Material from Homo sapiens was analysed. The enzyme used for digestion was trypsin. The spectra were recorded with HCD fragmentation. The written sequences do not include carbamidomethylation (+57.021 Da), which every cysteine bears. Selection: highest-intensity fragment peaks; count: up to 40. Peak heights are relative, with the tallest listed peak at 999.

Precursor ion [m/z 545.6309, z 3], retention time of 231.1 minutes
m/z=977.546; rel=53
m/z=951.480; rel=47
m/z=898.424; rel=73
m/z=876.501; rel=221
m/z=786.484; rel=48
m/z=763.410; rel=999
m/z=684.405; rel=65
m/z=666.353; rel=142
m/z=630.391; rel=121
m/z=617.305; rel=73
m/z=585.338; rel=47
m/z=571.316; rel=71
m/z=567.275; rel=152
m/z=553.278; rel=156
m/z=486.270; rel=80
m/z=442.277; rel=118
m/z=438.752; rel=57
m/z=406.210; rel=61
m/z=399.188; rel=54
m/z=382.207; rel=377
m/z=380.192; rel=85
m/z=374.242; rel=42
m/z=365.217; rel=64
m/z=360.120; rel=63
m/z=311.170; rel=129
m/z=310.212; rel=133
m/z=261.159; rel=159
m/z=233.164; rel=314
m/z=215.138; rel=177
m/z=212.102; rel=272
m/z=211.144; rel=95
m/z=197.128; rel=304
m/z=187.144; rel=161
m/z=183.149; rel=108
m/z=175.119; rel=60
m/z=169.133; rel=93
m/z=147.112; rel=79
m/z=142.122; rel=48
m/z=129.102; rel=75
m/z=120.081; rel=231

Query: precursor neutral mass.
From (m/z − 1.00728) × 3 we get 1633.871 Da.

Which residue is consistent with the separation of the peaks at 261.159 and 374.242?
The spacing of 113.083 matches leucine or isoleucine (L/I), whose residue mass is 113.084.

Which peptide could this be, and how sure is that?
{"FILPNVSTPVSDAFK": "confident, 99%"}

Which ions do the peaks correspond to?
m/z 120.081: imm. F
m/z 129.102: y1-H2O
m/z 147.112: y1
m/z 169.133: PV-CO internal
m/z 183.149: LP-CO internal
m/z 197.128: PV internal
m/z 211.144: LP internal
m/z 212.102: PN internal
m/z 233.164: a2
m/z 261.159: b2
m/z 311.170: PNV internal
m/z 365.217: y3
m/z 374.242: b3
m/z 382.207: y7^2+
m/z 399.188: PVSD internal
m/z 567.275: y5
m/z 585.338: b5
m/z 666.353: y6
m/z 684.405: b6
m/z 951.480: y9
Likely also present: LTLPLFGAMK [z=2] - b2 215.138, y4 406.210, y5 553.278, y8 876.501, y9 977.546